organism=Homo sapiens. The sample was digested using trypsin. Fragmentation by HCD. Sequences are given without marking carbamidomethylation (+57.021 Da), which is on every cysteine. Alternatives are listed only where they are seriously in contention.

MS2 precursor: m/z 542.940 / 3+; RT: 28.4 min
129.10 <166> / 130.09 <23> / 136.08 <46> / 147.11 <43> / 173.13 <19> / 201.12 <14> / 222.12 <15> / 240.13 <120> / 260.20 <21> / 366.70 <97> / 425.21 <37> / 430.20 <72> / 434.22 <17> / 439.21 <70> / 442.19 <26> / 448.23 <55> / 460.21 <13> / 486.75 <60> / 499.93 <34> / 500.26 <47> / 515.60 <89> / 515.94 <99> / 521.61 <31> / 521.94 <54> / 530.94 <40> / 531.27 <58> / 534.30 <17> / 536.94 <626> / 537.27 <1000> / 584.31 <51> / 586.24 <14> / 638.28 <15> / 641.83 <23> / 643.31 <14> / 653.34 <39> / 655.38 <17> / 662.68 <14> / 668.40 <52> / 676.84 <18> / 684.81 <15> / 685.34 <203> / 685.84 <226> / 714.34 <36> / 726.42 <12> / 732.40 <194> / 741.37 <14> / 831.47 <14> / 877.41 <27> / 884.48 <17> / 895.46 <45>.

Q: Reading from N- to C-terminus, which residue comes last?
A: Lysine, K.

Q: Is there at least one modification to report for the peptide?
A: Yes (oxidation on M11).

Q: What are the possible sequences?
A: EKSDGSKYPEM(+15.99)VLK
Probability: 99%

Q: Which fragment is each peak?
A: y1-H2O 129.10, y1-NH3 130.09, imm Y 136.08, y1 147.11, b2-H2O 240.13, y2 260.20, y6^2+ 366.70, b8-H2O^2+ 439.21, b4-H2O 442.19, y7^2+ 448.23, b4 460.21, y13^3+ 499.93, y13^3+ iso1 500.26, parent-CH4SO^3+ 521.61, parent-CH4SO^3+ iso1 521.94, parent-H2O^3+ 536.94, parent-NH3^3+ 537.27, y10^2+ 584.31, b6-H2O 586.24, y11^2+ 641.83, y12-CH4SO^2+ 653.34, y6-CH4SO 668.40, y12-NH3^2+ 676.84, y12^2+ 685.34, y12^2+ iso1 685.84, b7-H2O 714.34, y6 732.40, y7-CH4SO 831.47, b8-H2O 877.41, y7 895.46